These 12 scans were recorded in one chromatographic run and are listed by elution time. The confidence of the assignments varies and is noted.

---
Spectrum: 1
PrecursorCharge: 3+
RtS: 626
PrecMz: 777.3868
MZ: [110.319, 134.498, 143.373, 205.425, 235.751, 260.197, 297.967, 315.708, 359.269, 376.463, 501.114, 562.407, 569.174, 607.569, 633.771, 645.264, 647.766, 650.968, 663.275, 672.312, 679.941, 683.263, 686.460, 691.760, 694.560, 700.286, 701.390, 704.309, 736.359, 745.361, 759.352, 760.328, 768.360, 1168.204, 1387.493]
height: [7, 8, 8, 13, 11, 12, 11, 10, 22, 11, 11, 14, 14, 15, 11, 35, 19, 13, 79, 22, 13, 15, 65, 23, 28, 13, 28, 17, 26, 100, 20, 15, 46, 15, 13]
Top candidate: unknown

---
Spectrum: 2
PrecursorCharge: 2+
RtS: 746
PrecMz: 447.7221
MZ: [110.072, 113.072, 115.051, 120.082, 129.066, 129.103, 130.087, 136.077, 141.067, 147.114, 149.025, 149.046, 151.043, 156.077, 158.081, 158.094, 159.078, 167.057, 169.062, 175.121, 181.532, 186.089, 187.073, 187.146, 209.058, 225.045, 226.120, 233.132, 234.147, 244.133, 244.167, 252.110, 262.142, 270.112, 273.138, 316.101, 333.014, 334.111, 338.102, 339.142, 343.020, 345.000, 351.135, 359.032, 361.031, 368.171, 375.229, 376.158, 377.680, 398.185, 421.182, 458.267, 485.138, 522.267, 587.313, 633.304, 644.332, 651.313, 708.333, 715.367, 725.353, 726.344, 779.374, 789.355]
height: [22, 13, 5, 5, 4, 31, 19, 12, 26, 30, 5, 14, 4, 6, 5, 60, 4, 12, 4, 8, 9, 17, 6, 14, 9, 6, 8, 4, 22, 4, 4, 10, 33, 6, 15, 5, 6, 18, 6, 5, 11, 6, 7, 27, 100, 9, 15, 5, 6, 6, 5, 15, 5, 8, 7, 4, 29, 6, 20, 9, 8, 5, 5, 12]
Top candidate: none found

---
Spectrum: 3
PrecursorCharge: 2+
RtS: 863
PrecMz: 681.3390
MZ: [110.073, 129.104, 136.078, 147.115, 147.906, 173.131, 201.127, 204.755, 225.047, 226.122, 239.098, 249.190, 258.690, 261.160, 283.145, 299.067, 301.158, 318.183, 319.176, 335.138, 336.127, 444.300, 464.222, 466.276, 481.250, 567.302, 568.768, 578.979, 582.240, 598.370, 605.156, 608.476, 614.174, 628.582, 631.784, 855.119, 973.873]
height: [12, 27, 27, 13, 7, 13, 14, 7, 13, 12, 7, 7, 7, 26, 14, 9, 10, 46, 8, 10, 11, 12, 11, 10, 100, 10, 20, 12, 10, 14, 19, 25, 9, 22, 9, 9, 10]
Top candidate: none found

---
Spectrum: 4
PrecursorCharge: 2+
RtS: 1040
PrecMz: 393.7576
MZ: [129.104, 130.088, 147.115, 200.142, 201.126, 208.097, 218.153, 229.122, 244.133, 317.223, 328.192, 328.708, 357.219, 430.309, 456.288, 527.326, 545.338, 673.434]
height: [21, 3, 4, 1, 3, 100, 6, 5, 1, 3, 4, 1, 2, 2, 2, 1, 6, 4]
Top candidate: LKDIVAK
Confidence in the match: 98%
Share of listed intensity explained: 37%; Backbone bonds with an ion: 6 of 6; Taxon: Drosophila melanogaster
Peak annotations: y1-H2O = 129.104, y1-NH3 = 130.088, y1 = 147.115, y2-H2O = 200.142, y2-NH3 = 201.126, y2 = 218.153, y3 = 317.223, internal DIV = 328.192, y6-NH3++ = 328.708, b3 = 357.219, y4 = 430.309, internal KDIV = 456.288, y5-H2O = 527.326, y5 = 545.338, y6 = 673.434

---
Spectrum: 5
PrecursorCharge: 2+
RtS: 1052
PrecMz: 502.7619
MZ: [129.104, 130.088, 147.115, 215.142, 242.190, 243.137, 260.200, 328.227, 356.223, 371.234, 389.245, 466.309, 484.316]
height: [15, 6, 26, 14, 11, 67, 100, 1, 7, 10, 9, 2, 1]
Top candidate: not identified

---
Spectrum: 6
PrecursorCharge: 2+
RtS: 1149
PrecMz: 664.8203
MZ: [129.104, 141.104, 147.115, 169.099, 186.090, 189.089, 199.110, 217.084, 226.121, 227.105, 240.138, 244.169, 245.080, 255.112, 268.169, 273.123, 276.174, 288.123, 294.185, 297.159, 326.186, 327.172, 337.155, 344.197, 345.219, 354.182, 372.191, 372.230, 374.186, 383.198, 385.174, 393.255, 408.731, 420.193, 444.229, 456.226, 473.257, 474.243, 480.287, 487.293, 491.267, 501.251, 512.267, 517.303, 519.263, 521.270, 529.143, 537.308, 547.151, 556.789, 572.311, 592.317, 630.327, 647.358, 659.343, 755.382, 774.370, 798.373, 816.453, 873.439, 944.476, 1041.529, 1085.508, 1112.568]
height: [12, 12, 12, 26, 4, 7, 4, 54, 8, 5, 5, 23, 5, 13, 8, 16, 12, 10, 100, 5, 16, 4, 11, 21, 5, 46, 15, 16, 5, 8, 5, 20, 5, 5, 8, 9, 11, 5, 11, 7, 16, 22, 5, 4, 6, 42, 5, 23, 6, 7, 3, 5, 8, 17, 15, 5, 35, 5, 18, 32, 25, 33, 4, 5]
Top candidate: unassigned

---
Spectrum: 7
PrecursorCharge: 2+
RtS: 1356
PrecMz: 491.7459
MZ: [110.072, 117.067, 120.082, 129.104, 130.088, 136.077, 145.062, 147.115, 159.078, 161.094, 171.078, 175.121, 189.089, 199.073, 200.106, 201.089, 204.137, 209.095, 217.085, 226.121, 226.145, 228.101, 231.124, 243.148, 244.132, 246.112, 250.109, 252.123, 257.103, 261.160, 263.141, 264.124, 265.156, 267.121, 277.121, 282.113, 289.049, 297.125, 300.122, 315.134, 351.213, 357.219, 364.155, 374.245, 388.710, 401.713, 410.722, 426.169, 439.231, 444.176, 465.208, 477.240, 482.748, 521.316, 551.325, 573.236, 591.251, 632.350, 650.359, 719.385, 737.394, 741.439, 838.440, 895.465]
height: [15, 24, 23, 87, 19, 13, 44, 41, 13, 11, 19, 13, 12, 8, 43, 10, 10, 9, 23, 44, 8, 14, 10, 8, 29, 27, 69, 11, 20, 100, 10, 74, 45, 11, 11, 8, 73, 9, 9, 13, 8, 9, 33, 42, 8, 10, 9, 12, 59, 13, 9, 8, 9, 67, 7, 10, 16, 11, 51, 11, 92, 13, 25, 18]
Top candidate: no peptide assigned

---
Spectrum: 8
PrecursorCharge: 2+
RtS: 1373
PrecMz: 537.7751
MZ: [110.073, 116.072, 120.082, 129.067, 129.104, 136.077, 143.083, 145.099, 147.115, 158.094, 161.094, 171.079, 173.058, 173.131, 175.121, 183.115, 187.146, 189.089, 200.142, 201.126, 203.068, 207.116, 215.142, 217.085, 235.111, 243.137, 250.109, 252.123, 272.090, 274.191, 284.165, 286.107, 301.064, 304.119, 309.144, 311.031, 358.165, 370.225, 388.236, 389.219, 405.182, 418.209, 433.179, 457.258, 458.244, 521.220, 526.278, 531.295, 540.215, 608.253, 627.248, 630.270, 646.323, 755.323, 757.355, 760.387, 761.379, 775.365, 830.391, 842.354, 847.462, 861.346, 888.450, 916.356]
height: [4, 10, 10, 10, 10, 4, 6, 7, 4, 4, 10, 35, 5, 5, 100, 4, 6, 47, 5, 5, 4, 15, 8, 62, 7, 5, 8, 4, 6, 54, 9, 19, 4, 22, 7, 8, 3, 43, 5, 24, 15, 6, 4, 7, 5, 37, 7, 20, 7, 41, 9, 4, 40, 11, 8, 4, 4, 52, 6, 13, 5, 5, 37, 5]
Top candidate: unidentified

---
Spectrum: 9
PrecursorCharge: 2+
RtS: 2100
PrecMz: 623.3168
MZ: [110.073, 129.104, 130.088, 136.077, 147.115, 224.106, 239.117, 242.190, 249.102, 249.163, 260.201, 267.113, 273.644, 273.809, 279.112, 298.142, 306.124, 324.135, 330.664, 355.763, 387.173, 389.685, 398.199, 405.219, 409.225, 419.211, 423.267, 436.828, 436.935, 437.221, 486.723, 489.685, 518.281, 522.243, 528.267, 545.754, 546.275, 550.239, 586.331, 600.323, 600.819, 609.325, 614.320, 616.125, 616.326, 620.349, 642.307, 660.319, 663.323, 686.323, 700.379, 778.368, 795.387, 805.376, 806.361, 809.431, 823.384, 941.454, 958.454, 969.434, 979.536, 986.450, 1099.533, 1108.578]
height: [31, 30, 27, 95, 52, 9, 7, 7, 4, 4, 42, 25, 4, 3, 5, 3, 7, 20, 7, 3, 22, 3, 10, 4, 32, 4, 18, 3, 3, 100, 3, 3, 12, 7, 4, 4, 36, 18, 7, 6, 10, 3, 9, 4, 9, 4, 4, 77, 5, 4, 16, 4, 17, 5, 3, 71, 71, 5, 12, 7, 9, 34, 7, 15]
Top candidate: RGALM(ox)DYYLK
Confidence in the match: 60%
Other candidates: none of these (40%)
Peak annotations: y1-H2O = 129.104, y1-NH3 = 130.088, Imm-Y = 136.077, y1 = 147.115, y2-H2O = 242.190, y2 = 260.201, b6++ = 330.664, y3 = 423.267, b5-NH3 = 528.267, y4 = 586.331, p-H2O++ = 614.320, b6-H2O = 642.307, b6 = 660.319, a7 = 795.387, b7-H2O = 805.376, b7-NH3 = 806.361, b7 = 823.384, a8 = 958.454, b8-NH3 = 969.434, b8 = 986.450, b9 = 1099.533

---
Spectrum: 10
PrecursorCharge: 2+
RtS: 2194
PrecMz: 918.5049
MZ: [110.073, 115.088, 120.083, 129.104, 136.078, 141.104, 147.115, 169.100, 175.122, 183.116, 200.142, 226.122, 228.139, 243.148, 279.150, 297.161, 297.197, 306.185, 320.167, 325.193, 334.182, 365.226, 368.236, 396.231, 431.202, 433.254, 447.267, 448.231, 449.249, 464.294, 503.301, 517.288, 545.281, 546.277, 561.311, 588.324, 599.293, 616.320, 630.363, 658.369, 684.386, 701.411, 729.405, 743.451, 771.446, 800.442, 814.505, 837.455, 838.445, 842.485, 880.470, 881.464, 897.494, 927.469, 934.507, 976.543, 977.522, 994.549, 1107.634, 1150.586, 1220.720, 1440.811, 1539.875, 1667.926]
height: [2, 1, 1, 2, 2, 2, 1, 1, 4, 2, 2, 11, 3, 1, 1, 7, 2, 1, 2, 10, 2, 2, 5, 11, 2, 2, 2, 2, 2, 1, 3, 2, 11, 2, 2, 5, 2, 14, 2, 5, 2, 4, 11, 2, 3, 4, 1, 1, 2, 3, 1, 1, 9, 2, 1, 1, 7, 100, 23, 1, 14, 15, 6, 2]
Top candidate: no peptide assigned

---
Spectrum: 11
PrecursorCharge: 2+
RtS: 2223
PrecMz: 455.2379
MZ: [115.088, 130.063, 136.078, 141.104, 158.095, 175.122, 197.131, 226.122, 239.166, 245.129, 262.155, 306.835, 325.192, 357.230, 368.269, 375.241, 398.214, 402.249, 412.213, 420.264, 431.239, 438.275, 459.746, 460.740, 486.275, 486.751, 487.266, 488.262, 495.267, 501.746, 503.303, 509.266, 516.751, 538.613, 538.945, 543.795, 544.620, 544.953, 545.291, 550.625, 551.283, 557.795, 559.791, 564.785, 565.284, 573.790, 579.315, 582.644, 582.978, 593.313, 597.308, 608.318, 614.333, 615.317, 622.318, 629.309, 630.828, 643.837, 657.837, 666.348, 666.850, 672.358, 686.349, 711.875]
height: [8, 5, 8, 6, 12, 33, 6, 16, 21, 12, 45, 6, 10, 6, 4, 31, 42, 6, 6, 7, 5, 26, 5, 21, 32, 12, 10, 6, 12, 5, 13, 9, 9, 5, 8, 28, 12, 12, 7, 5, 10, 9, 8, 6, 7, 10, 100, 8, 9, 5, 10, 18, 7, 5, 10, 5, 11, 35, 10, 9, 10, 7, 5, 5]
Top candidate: SRRSM(ox)TR
Confidence in the match: 50%
Other candidates: none of these (50%)
Peak annotations: y1-NH3 = 158.095, y1 = 175.122, b4 = 487.266, y5 = 666.348

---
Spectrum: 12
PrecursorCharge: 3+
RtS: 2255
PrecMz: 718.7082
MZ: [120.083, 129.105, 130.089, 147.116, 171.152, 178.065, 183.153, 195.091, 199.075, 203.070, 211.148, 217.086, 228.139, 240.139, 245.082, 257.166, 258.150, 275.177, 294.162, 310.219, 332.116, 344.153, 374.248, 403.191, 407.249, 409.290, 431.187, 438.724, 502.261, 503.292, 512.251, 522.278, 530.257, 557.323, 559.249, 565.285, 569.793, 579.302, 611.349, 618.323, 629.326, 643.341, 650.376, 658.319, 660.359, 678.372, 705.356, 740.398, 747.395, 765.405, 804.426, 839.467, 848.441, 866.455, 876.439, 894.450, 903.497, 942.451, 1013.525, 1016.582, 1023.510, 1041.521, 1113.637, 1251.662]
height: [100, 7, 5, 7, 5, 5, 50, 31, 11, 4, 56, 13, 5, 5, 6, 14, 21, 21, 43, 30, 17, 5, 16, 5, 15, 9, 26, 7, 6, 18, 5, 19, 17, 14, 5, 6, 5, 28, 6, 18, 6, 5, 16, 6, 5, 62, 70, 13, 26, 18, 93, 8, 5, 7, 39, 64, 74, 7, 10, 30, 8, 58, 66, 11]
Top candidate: unassigned

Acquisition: Sample source (organism): Drosophila melanogaster. The study asks how the ER protein Gore-tex/Osiris23 (Gox) drives nanopore formation in Drosophila olfactory hair cuticle through ER-phagy and endocytosis. Affinity purification mass spectrometry of tagged Gox expressed in S2 cells was used to find interacting proteins, and a PTM analysis mapped Gox ubiquitination sites. Experimental condition: strain: Schneider 2 (S2) cells; material: cultured cells; medium: Sf-900II serum-free medium. For digestion, trypsin was used.